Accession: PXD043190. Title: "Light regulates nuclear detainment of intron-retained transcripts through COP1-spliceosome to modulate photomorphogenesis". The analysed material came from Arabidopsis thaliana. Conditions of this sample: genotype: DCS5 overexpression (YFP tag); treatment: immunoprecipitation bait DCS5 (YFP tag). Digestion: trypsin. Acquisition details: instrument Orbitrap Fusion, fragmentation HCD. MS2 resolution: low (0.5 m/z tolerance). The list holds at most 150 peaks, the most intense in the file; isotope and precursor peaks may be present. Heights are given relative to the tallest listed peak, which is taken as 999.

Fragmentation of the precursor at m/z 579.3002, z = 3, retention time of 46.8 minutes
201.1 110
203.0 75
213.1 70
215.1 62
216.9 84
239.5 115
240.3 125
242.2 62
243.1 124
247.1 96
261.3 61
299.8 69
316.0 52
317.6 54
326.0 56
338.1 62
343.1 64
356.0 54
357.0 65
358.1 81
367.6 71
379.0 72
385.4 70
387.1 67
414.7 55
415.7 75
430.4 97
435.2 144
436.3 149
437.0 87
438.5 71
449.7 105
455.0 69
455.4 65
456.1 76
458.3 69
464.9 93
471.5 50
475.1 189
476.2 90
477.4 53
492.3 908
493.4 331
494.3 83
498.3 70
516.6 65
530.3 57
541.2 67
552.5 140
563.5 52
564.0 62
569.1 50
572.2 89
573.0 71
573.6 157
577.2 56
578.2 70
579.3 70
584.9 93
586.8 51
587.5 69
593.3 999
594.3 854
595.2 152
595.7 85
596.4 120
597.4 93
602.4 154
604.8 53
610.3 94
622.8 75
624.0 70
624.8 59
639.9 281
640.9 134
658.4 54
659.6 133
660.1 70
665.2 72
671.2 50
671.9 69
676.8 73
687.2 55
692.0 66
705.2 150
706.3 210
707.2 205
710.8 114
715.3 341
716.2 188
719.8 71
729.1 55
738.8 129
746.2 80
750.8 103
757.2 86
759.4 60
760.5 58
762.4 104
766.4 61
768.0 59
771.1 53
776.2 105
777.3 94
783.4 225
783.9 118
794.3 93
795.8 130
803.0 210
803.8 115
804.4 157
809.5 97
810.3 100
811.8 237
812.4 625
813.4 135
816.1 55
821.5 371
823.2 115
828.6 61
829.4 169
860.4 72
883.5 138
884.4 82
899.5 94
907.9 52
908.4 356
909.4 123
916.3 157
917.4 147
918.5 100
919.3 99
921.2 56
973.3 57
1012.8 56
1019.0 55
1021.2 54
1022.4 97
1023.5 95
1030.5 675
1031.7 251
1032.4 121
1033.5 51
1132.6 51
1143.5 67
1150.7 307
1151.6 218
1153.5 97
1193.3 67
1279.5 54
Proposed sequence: IGASEKEISDITGPYR - secure
Mods: none
Elemental formula: C75H122N20O27
Precursor error: -0.0 ppm
Explained intensity: 38%
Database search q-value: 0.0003
Specificity: one end was not made by the enzyme
Residues whose order the peaks leave open: S4-E5, Y15-R16
Labelled peaks: b3 242.2 | y2 338.1 | y3 435.2 | y4 492.3 | y4 M+1 493.4 | b11 2+ 572.2 | prec-H2O 3+ 573.6 | y5 593.3 | b12 2+ 622.8 | y11 2+ 639.9 | y6 706.3 | b7 715.3 | b7 M+1 716.2 | y14 2+ 783.4 | y7-NH3 804.4 | y15 2+ 812.4 | y7 821.5 | b8 828.6 | y8 908.4 | y8 M+1 909.4 | b10 1030.5 | b10 M+1 1031.7 | y10 1150.7 | y10 M+1 1151.6